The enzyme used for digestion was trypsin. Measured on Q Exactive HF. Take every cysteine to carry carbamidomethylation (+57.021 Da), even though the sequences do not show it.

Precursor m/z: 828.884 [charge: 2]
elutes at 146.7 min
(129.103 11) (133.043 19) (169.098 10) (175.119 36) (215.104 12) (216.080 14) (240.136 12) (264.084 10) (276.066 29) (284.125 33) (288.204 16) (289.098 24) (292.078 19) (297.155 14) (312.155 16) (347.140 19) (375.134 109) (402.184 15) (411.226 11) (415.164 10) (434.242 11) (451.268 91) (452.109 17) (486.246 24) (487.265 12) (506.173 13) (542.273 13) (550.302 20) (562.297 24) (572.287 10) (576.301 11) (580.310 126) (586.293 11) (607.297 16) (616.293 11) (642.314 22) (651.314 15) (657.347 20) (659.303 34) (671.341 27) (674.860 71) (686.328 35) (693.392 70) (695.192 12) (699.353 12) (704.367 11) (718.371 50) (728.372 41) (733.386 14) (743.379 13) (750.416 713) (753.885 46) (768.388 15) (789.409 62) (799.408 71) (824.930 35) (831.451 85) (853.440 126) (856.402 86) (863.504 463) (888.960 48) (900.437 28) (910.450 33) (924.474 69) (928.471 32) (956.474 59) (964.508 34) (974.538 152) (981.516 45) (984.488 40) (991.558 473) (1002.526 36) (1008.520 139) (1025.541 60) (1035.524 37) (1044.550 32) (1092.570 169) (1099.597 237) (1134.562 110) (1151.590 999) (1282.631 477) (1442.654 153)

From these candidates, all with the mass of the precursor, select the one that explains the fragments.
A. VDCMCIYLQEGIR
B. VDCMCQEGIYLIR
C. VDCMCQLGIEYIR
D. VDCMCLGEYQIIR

C, which is VDCMCQLGIEYIR. The number of matched b and y ions is 10 for A, 11 for B, 15 for C and 11 for D.

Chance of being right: 0.99
Fragment matches: 1151.59 -> y9, 750.42 -> y6, 1282.63 -> y10, 991.56 -> y8, 863.50 -> y7, 1442.65 -> y11, 974.54 -> y8-17, 580.31 -> y4, 1134.56 -> y9-17, 375.13 -> b3, 451.27 -> y3, 693.39 -> y5, 175.12 -> y1, 276.07 -> int DC, 289.10 -> int CQ, 562.30 -> y4-18, 292.08 -> int CM, 133.04 -> C(cam) immonium, 347.14 -> a3, 452.11 -> int CMC, 288.20 -> y2, 402.18 -> int CQL, 733.39 -> y6-17, 506.17 -> b4, 215.10 -> b2, 576.30 -> y9^2, 434.24 -> y3-17, 264.08 -> int CM-28